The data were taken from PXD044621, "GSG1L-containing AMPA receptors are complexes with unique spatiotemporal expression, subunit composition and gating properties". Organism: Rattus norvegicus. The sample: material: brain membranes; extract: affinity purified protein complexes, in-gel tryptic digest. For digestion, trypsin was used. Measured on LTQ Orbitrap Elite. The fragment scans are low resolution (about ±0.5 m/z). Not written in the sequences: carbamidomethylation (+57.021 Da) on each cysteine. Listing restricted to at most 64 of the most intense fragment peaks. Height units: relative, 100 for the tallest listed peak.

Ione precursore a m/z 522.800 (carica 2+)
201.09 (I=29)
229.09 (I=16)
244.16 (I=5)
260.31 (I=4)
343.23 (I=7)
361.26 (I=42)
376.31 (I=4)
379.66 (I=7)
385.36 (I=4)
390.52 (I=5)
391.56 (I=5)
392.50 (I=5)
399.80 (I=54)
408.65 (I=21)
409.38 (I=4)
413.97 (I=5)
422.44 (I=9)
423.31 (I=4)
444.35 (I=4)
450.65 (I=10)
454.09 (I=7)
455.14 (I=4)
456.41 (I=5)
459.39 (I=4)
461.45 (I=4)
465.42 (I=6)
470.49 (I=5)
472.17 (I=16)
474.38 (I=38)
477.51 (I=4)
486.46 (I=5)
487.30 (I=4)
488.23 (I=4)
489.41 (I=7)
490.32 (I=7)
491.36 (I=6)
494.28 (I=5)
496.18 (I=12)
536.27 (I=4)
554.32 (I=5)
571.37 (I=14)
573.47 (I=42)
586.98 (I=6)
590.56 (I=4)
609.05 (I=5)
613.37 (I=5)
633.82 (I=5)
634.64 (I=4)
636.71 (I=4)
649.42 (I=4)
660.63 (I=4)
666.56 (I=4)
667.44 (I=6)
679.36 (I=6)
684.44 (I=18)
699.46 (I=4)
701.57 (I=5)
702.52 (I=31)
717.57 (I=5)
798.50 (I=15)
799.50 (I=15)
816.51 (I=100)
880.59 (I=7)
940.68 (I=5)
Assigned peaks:
m/z 201.09: a2
m/z 229.09: b2
m/z 260.31: y2
m/z 343.23: b3
m/z 361.26: y3
m/z 399.80: y7-18^2
m/z 408.65: y7^2
m/z 472.17: b4
m/z 474.38: y4
m/z 554.32: b5-17
m/z 571.37: b5
m/z 573.47: y5
m/z 667.44: b6-17
m/z 684.44: b6
m/z 702.52: y6
m/z 798.50: y7-18
m/z 799.50: y7-17
m/z 816.51: y7
m/z 880.59: b8-18
Match: DLNEVITIK [firm]
Mods: none | Molecular formula: C46H81N11O16 | Monoisotopic mass: 1043.5863 Da | Backbone bonds with an ion: 6 of 8 | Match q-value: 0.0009 | Protein: Golgin B1 (Golgb1, G3V6A8) | Precursor neutral mass: 1043.585 Da